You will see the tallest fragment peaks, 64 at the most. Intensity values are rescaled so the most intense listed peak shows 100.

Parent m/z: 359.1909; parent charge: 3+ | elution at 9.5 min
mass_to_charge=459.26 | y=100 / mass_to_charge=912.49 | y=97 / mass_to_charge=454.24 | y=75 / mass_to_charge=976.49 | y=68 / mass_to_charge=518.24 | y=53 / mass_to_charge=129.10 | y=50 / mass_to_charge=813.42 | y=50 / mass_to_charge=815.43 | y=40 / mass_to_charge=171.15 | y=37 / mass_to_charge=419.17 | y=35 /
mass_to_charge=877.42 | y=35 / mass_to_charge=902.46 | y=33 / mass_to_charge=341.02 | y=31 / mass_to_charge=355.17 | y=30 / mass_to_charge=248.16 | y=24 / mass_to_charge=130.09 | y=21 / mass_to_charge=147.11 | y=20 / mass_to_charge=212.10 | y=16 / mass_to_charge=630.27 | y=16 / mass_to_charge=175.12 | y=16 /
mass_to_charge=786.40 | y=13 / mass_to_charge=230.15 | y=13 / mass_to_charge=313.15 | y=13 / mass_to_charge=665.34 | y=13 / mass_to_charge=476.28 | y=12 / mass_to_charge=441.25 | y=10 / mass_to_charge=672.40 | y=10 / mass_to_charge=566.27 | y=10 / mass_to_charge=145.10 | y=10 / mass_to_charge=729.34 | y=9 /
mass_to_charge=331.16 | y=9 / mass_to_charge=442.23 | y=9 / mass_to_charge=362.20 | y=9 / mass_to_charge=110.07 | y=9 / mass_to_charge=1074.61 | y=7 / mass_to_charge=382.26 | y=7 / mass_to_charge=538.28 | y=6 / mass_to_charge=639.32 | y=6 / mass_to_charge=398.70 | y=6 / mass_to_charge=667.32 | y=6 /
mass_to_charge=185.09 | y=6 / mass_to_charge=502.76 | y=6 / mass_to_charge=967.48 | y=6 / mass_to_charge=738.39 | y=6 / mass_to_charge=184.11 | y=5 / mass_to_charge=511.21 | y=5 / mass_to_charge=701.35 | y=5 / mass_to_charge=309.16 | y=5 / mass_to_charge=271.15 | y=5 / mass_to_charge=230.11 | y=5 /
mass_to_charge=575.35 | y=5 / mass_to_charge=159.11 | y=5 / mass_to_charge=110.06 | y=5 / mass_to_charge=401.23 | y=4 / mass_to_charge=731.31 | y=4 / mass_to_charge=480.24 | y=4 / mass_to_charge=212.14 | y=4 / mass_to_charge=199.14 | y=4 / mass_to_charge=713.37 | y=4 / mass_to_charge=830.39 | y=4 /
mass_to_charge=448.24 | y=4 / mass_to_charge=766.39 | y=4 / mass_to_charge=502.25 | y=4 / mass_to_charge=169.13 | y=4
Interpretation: VVM[Oxidation]RDPNTK
Match probability: 0.99
Mods: oxidation on M3 | Precursor mass error: +1.6 ppm | Explained intensity: 58% | Cleavages seen: 6 of 8 | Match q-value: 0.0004 | Neutral mass: 1074.551 Da | Residues the ladder does not order: M3-D5
Fragment annotation:
mass_to_charge=459.26 | y=100 | id=y4 / mass_to_charge=912.49 | y=97 | id=y8-64 / mass_to_charge=454.24 | y=75 | id=? / mass_to_charge=976.49 | y=68 | id=y8 / mass_to_charge=518.24 | y=53 | id=internal VM[Oxidation]RD / mass_to_charge=129.10 | y=50 | id=y1-18 / mass_to_charge=813.42 | y=50 | id=y7-64 / mass_to_charge=815.43 | y=40 | id=? / mass_to_charge=171.15 | y=37 | id=a2 / mass_to_charge=419.17 | y=35 | id=internal M[Oxidation]RD /
mass_to_charge=877.42 | y=35 | id=y7 / mass_to_charge=902.46 | y=33 | id=? / mass_to_charge=341.02 | y=31 | id=? / mass_to_charge=355.17 | y=30 | id=? / mass_to_charge=248.16 | y=24 | id=y2 / mass_to_charge=130.09 | y=21 | id=y1-17 / mass_to_charge=147.11 | y=20 | id=y1 / mass_to_charge=212.10 | y=16 | id=? / mass_to_charge=630.27 | y=16 | id=? / mass_to_charge=175.12 | y=16 | id=? /
mass_to_charge=786.40 | y=13 | id=? / mass_to_charge=230.15 | y=13 | id=y2-18 / mass_to_charge=313.15 | y=13 | id=internal PNT / mass_to_charge=665.34 | y=13 | id=? / mass_to_charge=476.28 | y=12 | id=? / mass_to_charge=441.25 | y=10 | id=y4-18 / mass_to_charge=672.40 | y=10 | id=? / mass_to_charge=566.27 | y=10 | id=? / mass_to_charge=145.10 | y=10 | id=? / mass_to_charge=729.34 | y=9 | id=? /
mass_to_charge=331.16 | y=9 | id=? / mass_to_charge=442.23 | y=9 | id=y4-17 / mass_to_charge=362.20 | y=9 | id=y3 / mass_to_charge=110.07 | y=9 | id=? / mass_to_charge=1074.61 | y=7 | id=? / mass_to_charge=382.26 | y=7 | id=? / mass_to_charge=538.28 | y=6 | id=parent^2 / mass_to_charge=639.32 | y=6 | id=? / mass_to_charge=398.70 | y=6 | id=? / mass_to_charge=667.32 | y=6 | id=? /
mass_to_charge=185.09 | y=6 | id=? / mass_to_charge=502.76 | y=6 | id=? / mass_to_charge=967.48 | y=6 | id=? / mass_to_charge=738.39 | y=6 | id=? / mass_to_charge=184.11 | y=5 | id=? / mass_to_charge=511.21 | y=5 | id=? / mass_to_charge=701.35 | y=5 | id=? / mass_to_charge=309.16 | y=5 | id=b5^2 / mass_to_charge=271.15 | y=5 | id=? / mass_to_charge=230.11 | y=5 | id=? /
mass_to_charge=575.35 | y=5 | id=? / mass_to_charge=159.11 | y=5 | id=? / mass_to_charge=110.06 | y=5 | id=? / mass_to_charge=401.23 | y=4 | id=? / mass_to_charge=731.31 | y=4 | id=? / mass_to_charge=480.24 | y=4 | id=y8-17^2 / mass_to_charge=212.14 | y=4 | id=? / mass_to_charge=199.14 | y=4 | id=b2 / mass_to_charge=713.37 | y=4 | id=? / mass_to_charge=830.39 | y=4 | id=? /
mass_to_charge=448.24 | y=4 | id=? / mass_to_charge=766.39 | y=4 | id=? / mass_to_charge=502.25 | y=4 | id=? / mass_to_charge=169.13 | y=4 | id=?

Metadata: Species sampled: Homo sapiens. The sample: material: primary tumor tissue (colon); clinical group: colorectal adenocarcinoma; extract: HLA class I peptides (W6/32 immunoprecipitation). The spectra come from peptides that were not subjected to protease digestion. Instrument | Orbitrap Ascend.